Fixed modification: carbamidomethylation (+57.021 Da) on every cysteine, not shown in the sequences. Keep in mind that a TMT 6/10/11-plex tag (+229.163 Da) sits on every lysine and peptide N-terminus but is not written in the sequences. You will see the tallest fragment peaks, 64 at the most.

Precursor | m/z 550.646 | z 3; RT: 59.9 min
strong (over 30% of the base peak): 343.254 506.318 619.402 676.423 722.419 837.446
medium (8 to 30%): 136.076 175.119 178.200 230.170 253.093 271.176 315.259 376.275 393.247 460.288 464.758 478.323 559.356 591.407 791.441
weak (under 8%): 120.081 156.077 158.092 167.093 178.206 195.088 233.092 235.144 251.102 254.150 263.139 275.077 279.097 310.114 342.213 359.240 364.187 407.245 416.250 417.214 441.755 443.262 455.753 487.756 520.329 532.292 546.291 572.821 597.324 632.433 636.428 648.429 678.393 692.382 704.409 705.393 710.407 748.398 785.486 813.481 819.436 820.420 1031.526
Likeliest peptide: LYLGHN[Deamidated]YVTAIR
Confidence: 99%
Modified residues: deamidation on N6; Calculated mass: 1648.9140 Da; Intensity explained: 84%; Bond coverage: 10 of 11; Order not fixed by the main ion series: A10-I11
What each peak is:
  136.076 Y immonium
  158.092 y1-NH3+
  167.093 internal-GH-CO
  175.119 y1+
  195.088 internal-GH
  230.170 intact tag
  235.144 internal-YV-CO
  251.102 internal-N[Deamidated]Y-CO
  253.093 internal-HN[Deamidated]
  263.139 internal-YV
  271.176 y2-NH3+
  279.097 internal-N[Deamidated]Y
  310.114 internal-GHN[Deamidated]
  315.259 a1+
  342.213 y3-NH3+
  343.254 b1+
  359.240 y3+
  364.187 internal-YVT
  407.245 b5++
  443.262 y4-NH3+
  455.753 b6-H2O++
  460.288 y4+
  464.758 b6++
  478.323 a2+
  487.756 y8++
  506.318 b2+
  546.291 b7++
  559.356 y5+
  591.407 a3+
  619.402 b3+
  648.429 a4+
  676.423 b4+
  704.409 y6-H2O+
  705.393 y6-NH3+
  722.419 y6+
  785.486 a5+
  813.481 b5+
  819.436 y7-H2O+
  820.420 y7-NH3+
  837.446 y7+
  1031.526 y9+

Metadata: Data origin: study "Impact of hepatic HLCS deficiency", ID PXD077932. The sample under study is from Mus musculus. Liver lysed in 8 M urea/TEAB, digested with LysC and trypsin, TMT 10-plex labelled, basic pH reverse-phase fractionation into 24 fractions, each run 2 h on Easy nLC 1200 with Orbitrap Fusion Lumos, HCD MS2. Sample conditions: run type: fraction series; material: liver; genotype: Hlcs floxed; time: 24 h fasted; tmt mix: eGFP-injected control and iCre-injected Hlcs liver knockout; fraction: 9. Peptides were generated by digestion with trypsin. Instrument and fragmentation method: Orbitrap Fusion Lumos, HCD.